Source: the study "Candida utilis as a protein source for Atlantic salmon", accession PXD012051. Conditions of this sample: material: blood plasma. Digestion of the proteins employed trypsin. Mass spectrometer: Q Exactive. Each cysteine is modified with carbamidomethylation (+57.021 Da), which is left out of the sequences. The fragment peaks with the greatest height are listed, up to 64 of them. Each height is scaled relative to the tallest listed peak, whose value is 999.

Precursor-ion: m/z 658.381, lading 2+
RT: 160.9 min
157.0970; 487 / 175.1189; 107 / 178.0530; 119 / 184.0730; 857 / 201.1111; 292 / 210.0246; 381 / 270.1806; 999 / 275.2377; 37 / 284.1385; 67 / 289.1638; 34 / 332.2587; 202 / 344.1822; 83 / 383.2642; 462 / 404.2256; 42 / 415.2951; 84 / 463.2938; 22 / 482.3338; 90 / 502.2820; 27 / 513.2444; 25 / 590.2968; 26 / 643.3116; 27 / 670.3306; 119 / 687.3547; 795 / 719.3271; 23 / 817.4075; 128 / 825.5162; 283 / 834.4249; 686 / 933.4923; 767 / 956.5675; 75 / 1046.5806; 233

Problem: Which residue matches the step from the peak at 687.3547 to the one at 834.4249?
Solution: Delta = 147.0702; match: phenylalanine (F) (residue mass 147.0684).

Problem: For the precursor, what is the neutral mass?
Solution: 1314.747 Da = 2 × (m/z − 1.00728).

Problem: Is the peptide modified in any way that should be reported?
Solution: Yes. Modification entry: carbamylation on the N-terminus.

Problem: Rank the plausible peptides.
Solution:
  [Carbamyl]-LLIVFPWTQR [0.90]

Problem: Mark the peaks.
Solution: b1 = 157.0970 | y1 = 175.1189 | b2 = 270.1806 | int. PW = 284.1385 | y5(2+) = 344.1822 | b3 = 383.2642 | y3 = 404.2256 | b4 = 482.3338 | int. PWTQ = 513.2444 | y5-NH3 = 670.3306 | y5 = 687.3547 | y6 = 834.4249 | y7 = 933.4923 | y8 = 1046.5806

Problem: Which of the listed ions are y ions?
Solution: y1, y3, y5, y6, y7 and y8.

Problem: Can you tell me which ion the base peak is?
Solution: The peak at m/z 270.1806 is assigned to b2, which represents the first 2 residues (LL), charge 1+.

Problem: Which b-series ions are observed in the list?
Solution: b1, b2, b3 and b4.

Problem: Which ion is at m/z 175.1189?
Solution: The ion y1 gives the peak at m/z 175.1189; it corresponds to the last residue (R), charge 1+.